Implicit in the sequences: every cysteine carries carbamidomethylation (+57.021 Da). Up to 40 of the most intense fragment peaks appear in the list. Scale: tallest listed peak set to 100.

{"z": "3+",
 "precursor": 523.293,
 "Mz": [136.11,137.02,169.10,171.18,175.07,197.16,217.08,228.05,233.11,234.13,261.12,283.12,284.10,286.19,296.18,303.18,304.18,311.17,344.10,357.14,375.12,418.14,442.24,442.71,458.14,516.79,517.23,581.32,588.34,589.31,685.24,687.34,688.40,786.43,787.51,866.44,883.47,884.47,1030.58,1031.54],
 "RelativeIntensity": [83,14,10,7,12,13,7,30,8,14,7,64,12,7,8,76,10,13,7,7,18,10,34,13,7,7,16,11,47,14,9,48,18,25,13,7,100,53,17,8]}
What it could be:
1) YFLNFPVVAVDKR (confident, 99%)
PTMs: none | Formula: C76H114N18O18 | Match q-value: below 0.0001 | Organism: Trichodesmium erythraeum | Measured neutral mass: 1566.857 Da | Residues the ladder does not order: Y1-F2, L3-N4
What each peak is:
- 175.07: y1
- 303.18: y2
- 418.14: y3
- 517.23: y4
- 588.34: y5
- 687.34: y6
- 786.43: y7
- 883.47: y8
- 442.24: y8^2
- 1030.58: y9
- 311.17: b2
- 685.24: b5
- 286.19: y2-17
- 866.44: y8-17
- 283.12: a2
- 136.11: immonium Y
- 589.31: y5+i
- 688.40: y6+i
- 787.51: y7+i
- 884.47: y8+i
- 1031.54: y9+i

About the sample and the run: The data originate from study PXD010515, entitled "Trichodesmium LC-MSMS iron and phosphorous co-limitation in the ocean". Organism: Trichodesmium erythraeum IMS101. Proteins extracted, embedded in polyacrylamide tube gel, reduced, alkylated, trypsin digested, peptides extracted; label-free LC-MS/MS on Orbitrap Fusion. Recorded for this sample: strain: IMS101. The protease here was trypsin. Acquisition was done on Orbitrap Fusion. Fragment m/z values are accurate only to about 0.5.